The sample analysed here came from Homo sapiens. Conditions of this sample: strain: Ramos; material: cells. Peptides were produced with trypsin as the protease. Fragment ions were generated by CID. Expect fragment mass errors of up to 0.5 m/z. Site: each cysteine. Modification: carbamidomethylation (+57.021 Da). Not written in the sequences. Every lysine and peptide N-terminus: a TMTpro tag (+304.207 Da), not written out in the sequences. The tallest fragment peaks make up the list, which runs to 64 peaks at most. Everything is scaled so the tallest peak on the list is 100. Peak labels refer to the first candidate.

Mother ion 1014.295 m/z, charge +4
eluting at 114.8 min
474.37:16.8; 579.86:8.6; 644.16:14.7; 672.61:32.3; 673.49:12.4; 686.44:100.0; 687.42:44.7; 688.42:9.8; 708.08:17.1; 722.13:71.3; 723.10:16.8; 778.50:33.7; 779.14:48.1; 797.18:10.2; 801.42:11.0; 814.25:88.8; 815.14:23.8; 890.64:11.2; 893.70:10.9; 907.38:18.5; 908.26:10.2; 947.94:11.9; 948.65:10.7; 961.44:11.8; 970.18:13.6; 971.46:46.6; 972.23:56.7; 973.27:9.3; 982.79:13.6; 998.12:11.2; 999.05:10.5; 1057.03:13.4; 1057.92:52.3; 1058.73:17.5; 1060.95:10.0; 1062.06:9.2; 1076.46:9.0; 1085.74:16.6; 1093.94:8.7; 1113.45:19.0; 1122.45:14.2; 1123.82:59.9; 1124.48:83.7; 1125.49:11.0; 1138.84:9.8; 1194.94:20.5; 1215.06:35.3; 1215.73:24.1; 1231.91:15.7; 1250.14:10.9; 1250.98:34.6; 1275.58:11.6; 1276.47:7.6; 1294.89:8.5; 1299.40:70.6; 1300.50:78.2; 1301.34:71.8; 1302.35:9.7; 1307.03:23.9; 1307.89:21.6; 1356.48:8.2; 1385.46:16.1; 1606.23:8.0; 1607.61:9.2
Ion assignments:
mz,ion
474.37,y4+
579.86,b4++
644.16,b5++
672.61,b6++
686.44,y6+
687.42,y6+ M+1
722.13,b7++
778.50,b8++
797.18,y11++
801.42,y7+
814.25,b9++
971.46,y14++
1057.03,b13++
1057.92,y16++
1123.82,b21+++
1138.84,b14++
1215.06,y18++
1215.73,y8-H2O+
1231.91,b16++
1250.14,y19++
1307.03,y20++
1356.48,y21++
Sequences that fit: {"KEEYQGVIAWQGDYGEFVIKDPDEVAR": "99%"}
PTMs: only the fixed ones
Formula: C166[13C]21H284N38[15N]6O55
Share of listed intensity explained: 45%
Bond coverage: 13 of 26
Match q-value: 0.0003
Neutral mass: 4053.151 Da